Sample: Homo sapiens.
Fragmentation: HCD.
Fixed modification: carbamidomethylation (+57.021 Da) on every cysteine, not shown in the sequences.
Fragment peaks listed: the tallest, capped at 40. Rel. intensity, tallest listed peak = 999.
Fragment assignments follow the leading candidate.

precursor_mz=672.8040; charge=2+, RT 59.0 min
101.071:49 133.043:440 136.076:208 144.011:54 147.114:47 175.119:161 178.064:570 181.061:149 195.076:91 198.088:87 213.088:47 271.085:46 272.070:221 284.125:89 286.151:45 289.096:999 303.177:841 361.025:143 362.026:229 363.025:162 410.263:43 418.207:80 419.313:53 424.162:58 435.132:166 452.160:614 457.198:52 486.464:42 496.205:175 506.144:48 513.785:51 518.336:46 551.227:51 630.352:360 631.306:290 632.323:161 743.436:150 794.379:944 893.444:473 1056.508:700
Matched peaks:
175.119: y1 +R
303.177: y2 +Q
418.207: y3 +D
794.379: y6 +YNV
893.444: y7 +V
1056.508: y8 +Y
289.096: b2 +CQ
452.160: b3 +Y
551.227: b4 +V
286.151: y2-NH3
271.085: b2-H2O
272.070: b2-NH3
435.132: b3-NH3
133.043: a1
424.162: a3
101.071: imm(Q)
136.076: imm(Y)
Rank 1: CQYVYNVDQR - secure, 99%
Mods: only the fixed ones
Formula: C57H85N17O19S
Calculated monoisotopic mass: 1343.5928 Da
Error: +0.5 ppm
Matched intensity: 66%
Protein's organism: Homo sapiens
Residues the ladder does not order: C1-Q2, Y5-V7